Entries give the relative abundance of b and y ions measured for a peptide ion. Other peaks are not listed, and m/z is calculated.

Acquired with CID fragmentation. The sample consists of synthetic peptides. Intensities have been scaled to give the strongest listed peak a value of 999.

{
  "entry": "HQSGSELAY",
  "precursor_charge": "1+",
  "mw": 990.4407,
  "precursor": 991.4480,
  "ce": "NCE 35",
  "data": [[353.157, 20, "b3"], [410.178, 20, "b4"], [497.210, 30, "b5"], [626.253, 160, "b6"], [726.330, 70, "y7"], [739.337, 500, "b7"], [810.374, 999, "b8"], [854.389, 120, "y8"]]
}

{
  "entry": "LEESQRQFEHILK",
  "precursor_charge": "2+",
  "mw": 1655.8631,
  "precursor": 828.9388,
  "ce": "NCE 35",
  "data": [[260.197, 40, "y2"], [372.177, 50, "b3"], [373.281, 30, "y3"], [393.729, 10, "y6++"], [459.209, 10, "b4"], [509.751, 20, "b8++"], [510.340, 100, "y4"], [535.809, 20, "y8++"], [574.273, 30, "b9++"], [587.267, 40, "b5"], [639.382, 40, "y5"], [643.354, 999, "y10++"], [699.344, 769, "b11++"], [707.875, 220, "y11++"], [743.368, 100, "b6"], [755.886, 470, "b12++"], [772.397, 50, "y12++"], [786.451, 80, "y6"], [871.427, 40, "b7"], [914.509, 20, "y7"], [1018.495, 80, "b8"], [1070.611, 10, "y8"], [1147.538, 320, "b9"], [1284.597, 90, "b10"], [1285.701, 60, "y10"], [1397.681, 130, "b11"]]
}

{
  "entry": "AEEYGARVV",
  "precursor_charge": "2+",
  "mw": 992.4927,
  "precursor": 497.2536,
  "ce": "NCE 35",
  "data": [[201.087, 689, "b2"], [217.155, 190, "y2"], [251.161, 20, "y5++"], [330.130, 579, "b3"], [332.692, 20, "y6++"], [373.256, 350, "y3"], [389.180, 280, "b7++"], [397.214, 220, "y7++"], [438.714, 819, "b8++"], [444.293, 230, "y4"], [461.735, 50, "y8++"], [501.314, 300, "y5"], [550.214, 110, "b5"], [621.251, 140, "b6"], [664.378, 999, "y6"], [777.353, 400, "b7"], [793.420, 939, "y7"], [876.421, 360, "b8"]]
}